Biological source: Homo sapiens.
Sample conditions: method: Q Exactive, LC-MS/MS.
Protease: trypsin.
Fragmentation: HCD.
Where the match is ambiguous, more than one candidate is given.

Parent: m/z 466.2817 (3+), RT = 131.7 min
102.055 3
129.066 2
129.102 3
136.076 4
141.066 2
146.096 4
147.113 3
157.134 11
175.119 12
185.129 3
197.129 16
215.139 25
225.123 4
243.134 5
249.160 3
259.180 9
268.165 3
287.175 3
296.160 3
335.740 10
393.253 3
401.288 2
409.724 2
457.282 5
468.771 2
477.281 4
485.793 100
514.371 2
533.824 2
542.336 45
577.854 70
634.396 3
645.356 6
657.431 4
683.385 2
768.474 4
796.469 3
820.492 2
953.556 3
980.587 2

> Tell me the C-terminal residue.
It is arginine (R).

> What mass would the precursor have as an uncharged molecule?
1395.823 Da, the result of (m/z minus 1.00728) times 3.

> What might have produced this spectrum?
1. ELALGQDRILIR - 0.99

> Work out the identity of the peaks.
  102.055 a(1)
  157.134 internal LA-28
  175.119 y(1)
  185.129 internal LA
  215.139 a(2)
  225.123 b(2)-18
  243.134 b(2)
  296.160 b(3)-18
  335.740 y(5)(2+)
  393.253 y(6)(2+)
  401.288 y(3)
  457.282 y(7)(2+)
  477.281 y(8)-17(2+)
  485.793 y(8)(2+)
  514.371 y(4)
  533.824 y(9)-17(2+)
  542.336 y(9)(2+)
  577.854 y(10)(2+)
  634.396 y(11)(2+)
  768.474 y(6)-17
  953.556 y(8)-17